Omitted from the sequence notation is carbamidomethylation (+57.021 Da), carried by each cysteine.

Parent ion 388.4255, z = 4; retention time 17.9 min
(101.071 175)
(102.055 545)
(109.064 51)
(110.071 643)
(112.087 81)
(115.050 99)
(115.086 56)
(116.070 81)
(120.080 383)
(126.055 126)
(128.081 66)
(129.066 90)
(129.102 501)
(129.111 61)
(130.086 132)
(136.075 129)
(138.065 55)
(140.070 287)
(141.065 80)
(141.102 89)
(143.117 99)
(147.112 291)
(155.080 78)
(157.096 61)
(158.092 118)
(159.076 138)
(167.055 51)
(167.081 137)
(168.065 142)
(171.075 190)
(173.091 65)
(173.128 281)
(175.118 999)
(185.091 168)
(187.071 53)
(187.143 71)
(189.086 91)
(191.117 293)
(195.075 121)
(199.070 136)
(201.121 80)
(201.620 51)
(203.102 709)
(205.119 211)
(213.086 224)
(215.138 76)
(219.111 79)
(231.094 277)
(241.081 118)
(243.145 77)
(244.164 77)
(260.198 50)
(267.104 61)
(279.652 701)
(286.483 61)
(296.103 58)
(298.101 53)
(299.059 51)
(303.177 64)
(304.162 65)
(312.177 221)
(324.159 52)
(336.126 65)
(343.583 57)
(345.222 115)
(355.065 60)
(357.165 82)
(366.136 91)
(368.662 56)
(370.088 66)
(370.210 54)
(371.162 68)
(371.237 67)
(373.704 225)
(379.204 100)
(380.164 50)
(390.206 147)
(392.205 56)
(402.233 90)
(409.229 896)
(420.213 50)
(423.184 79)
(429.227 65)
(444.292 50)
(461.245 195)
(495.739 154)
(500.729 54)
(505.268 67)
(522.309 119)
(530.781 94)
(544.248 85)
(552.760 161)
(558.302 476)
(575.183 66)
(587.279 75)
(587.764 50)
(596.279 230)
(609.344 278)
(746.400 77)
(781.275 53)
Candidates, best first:
* TEESNDEHSLPHR	99%
Modifications: none; Matched intensity: 42%; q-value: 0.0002; Residues whose order the peaks leave open: T1-E2, D6-E7
Fragment annotation: 175.12 [y1+], 409.23 [y3+], 203.10 [a2+], 110.07 [immonium H], 102.06 [immonium E], 609.34 [y5+], 231.09 [b2+], 596.28 [y10++], 373.70 [y6++], 213.09 [b2-H2O+], 312.18 [y2+], 205.12 [y3++], 552.76 [y9++], 495.74 [y8++], 522.31 [y4+], 158.09 [y1-NH3+], 544.25 [y9-NH3++], 112.09 [immonium R-NH3], 746.40 [y6+], 587.28 [y10-H2O++], 429.23 [y7-H2O++], 129.11 [immonium R], 392.21 [y3-NH3+], 587.76 [y10-NH3++]

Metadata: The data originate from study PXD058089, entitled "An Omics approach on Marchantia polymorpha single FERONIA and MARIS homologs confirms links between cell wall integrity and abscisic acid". Species of origin: Marchantia polymorpha. Conditions of this sample: run type: fraction series; material: thallus with rhizoids; pooled conditions: Tak-1, Tak-2, Mpfer-1, Mpmri-1; extract: strong cation exchange fractionation; fraction: SCX fraction 7. Digestion enzyme: trypsin. Mass spectrometer Q Exactive Plus, fragmentation HCD.